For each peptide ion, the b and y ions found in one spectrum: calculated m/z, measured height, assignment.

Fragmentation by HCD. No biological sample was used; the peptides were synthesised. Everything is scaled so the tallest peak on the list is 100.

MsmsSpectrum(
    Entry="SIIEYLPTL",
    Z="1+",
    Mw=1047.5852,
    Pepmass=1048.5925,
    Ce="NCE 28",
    peakList={
    201.12: (13, "b2"),
    233.15: (6, "y2"),
    314.21: (22, "b3"),
    330.20: (87, "y3"),
    443.25: (69, "b4"),
    606.31: (100, "b5"),
    719.40: (23, "b6")
}
)

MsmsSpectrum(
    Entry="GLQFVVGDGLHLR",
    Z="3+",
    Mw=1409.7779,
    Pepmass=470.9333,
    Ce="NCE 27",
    peakList={
    171.11: (42, "b2"),
    175.12: (7, "y1"),
    213.13: (6, "y3^2"),
    269.68: (1, "y4^2"),
    288.20: (9, "y2"),
    298.19: (19, "y5^2"),
    299.17: (31, "b3"),
    355.70: (8, "y6^2"),
    384.21: (69, "y7^2"),
    425.26: (20, "y3"),
    433.75: (100, "y8^2"),
    446.24: (6, "b4"),
    483.28: (33, "y9^2"),
    538.35: (3, "y4"),
    545.31: (3, "b5"),
    556.81: (33, "y10^2"),
    595.37: (19, "y5"),
    620.84: (7, "y11^2"),
    710.39: (8, "y6"),
    767.42: (54, "y7"),
    866.48: (42, "y8"),
    965.55: (8, "y9")
}
)

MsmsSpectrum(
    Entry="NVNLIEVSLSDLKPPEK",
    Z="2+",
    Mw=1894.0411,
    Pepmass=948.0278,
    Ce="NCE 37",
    peakList={
    147.11: (4, "y1"),
    214.12: (45, "b2"),
    276.16: (4, "y2"),
    328.16: (41, "b3"),
    373.21: (19, "y3"),
    441.25: (21, "b4"),
    470.26: (100, "y4"),
    554.33: (3, "b5"),
    598.36: (7, "y5"),
    711.44: (3, "y6"),
    782.44: (3, "b7"),
    826.47: (3, "y7"),
    913.50: (3, "y8"),
    1113.61: (3, "y10"),
    1212.68: (5, "y11"),
    1341.73: (4, "y12")
}
)

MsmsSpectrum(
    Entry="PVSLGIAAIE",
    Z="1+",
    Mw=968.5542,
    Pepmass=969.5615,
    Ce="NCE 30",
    peakList={
    197.13: (51, "b2"),
    284.16: (75, "b3"),
    397.24: (49, "b4"),
    454.27: (100, "b5"),
    567.35: (64, "b6"),
    638.39: (47, "b7"),
    709.42: (62, "b8"),
    822.51: (16, "b9")
}
)

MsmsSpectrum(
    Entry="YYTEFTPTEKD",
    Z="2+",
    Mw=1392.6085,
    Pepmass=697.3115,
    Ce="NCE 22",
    peakList={
    262.14: (12, "y2"),
    327.13: (65, "b2"),
    391.18: (4, "y3"),
    428.18: (18, "b3"),
    492.23: (2, "y4"),
    534.25: (14, "y9^2"),
    557.22: (7, "b4"),
    589.28: (39, "y5"),
    615.78: (8, "y10^2"),
    690.33: (36, "y6"),
    805.34: (9, "b6"),
    837.40: (30, "y7"),
    966.44: (24, "y8"),
    1003.44: (2, "b8"),
    1067.49: (100, "y9"),
    1132.48: (3, "b9"),
    1230.55: (7, "y10")
}
)

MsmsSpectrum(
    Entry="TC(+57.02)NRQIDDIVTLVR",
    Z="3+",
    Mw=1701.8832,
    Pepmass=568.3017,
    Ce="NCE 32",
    peakList={
    175.12: (12, "y1"),
    262.09: (11, "b2"),
    274.19: (7, "y2"),
    294.20: (3, "y5^2"),
    330.65: (12, "b5^2"),
    387.19: (5, "b6^2"),
    387.27: (19, "y3"),
    444.70: (9, "b7^2"),
    488.32: (96, "y4"),
    502.22: (40, "b8^2"),
    532.23: (6, "b4"),
    558.76: (2, "b9^2"),
    587.39: (100, "y5"),
    660.29: (18, "b5"),
    664.39: (3, "y11^2"),
    700.47: (17, "y6"),
    721.41: (31, "y12^2"),
    773.37: (7, "b6"),
    801.43: (13, "y13^2"),
    815.50: (21, "y7"),
    888.40: (8, "b7"),
    930.53: (23, "y8"),
    1003.43: (67, "b8"),
    1043.61: (2, "y9"),
    1116.51: (14, "b9")
}
)

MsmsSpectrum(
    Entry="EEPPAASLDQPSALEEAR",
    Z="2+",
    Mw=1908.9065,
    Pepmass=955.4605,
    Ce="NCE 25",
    peakList={
    259.09: (3, "b2"),
    595.27: (3, "b6"),
    777.89: (2, "y15^2"),
    826.42: (100, "y16^2"),
    872.45: (9, "y8"),
    1000.51: (4, "y9"),
    1038.47: (2, "b10"),
    1115.53: (5, "y10"),
    1228.62: (3, "y11"),
    1315.65: (6, "y12"),
    1386.69: (3, "y13"),
    1554.78: (3, "y15")
}
)

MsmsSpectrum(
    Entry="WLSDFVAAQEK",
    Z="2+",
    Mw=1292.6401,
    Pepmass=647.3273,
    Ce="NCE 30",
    peakList={
    147.11: (2, "y1"),
    276.16: (2, "y2"),
    300.17: (17, "b2"),
    404.21: (8, "y3"),
    475.25: (16, "y4"),
    502.23: (2, "b4"),
    546.29: (29, "y5"),
    645.36: (22, "y6"),
    792.43: (16, "y7"),
    907.45: (13, "y8"),
    994.48: (100, "y9"),
    1107.57: (18, "y10")
}
)

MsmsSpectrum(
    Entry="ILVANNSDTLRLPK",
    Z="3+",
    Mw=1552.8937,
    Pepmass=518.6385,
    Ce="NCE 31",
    peakList={
    227.18: (28, "b2"),
    244.17: (13, "y2"),
    326.24: (2, "b3"),
    357.25: (3, "y3"),
    465.27: (1, "y8^2"),
    513.35: (3, "y4"),
    522.30: (5, "y9^2"),
    579.32: (20, "y10^2"),
    614.84: (51, "y11^2"),
    626.43: (2, "y5"),
    664.37: (100, "y12^2"),
    712.40: (3, "b7"),
    720.91: (27, "y13^2"),
    727.48: (6, "y6"),
    842.51: (5, "y7"),
    929.54: (6, "y8"),
    1043.58: (4, "y9"),
    1157.63: (3, "y10"),
    1228.66: (2, "y11")
}
)

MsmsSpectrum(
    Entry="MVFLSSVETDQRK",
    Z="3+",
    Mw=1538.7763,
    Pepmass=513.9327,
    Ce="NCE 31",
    peakList={
    147.11: (3, "y1"),
    216.14: (1, "y3^2"),
    231.12: (36, "b2"),
    303.21: (2, "y2"),
    324.18: (2, "y5^2"),
    378.18: (6, "b3"),
    388.70: (4, "y6^2"),
    431.27: (24, "y3"),
    438.23: (6, "y7^2"),
    481.75: (17, "y8^2"),
    525.26: (69, "y9^2"),
    546.30: (7, "y4"),
    581.81: (42, "y10^2"),
    647.35: (24, "y5"),
    655.34: (100, "y11^2"),
    704.88: (19, "y12^2"),
    776.39: (41, "y6"),
    875.46: (15, "y7"),
    962.49: (18, "y8"),
    1049.52: (61, "y9"),
    1162.61: (4, "y10")
}
)

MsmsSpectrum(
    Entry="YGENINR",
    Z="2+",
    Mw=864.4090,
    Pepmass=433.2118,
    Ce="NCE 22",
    peakList={
    175.12: (5, "y1"),
    221.09: (35, "b2"),
    289.16: (24, "y2"),
    323.17: (3, "y5^2"),
    350.13: (13, "b3"),
    351.68: (2, "y6^2"),
    402.25: (15, "y3"),
    464.18: (5, "b4"),
    516.29: (41, "y4"),
    577.26: (3, "b5"),
    645.33: (46, "y5"),
    702.35: (100, "y6")
}
)

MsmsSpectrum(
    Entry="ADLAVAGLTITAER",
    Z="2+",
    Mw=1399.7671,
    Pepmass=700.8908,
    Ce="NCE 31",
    peakList={
    175.12: (5, "y1"),
    187.07: (2, "b2"),
    300.16: (39, "b3"),
    371.19: (31, "b4"),
    375.20: (4, "y3"),
    470.26: (11, "b5"),
    476.25: (9, "y4"),
    541.30: (5, "b6"),
    589.33: (8, "y5"),
    598.32: (3, "b7"),
    690.38: (24, "y6"),
    711.40: (2, "b8"),
    803.46: (12, "y7"),
    860.48: (74, "y8"),
    931.52: (100, "y9"),
    1030.59: (40, "y10"),
    1101.63: (12, "y11")
}
)

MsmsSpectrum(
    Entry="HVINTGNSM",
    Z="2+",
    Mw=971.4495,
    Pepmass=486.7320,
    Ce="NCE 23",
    peakList={
    150.06: (65, "y1"),
    237.09: (86, "y2"),
    237.13: (15, "b2"),
    311.67: (7, "b6^2"),
    350.22: (17, "b3"),
    351.13: (7, "y3"),
    368.69: (17, "b7^2"),
    412.21: (90, "b8^2"),
    464.26: (23, "b4"),
    565.31: (17, "b5"),
    622.33: (37, "b6"),
    736.37: (100, "b7"),
    823.41: (65, "b8")
}
)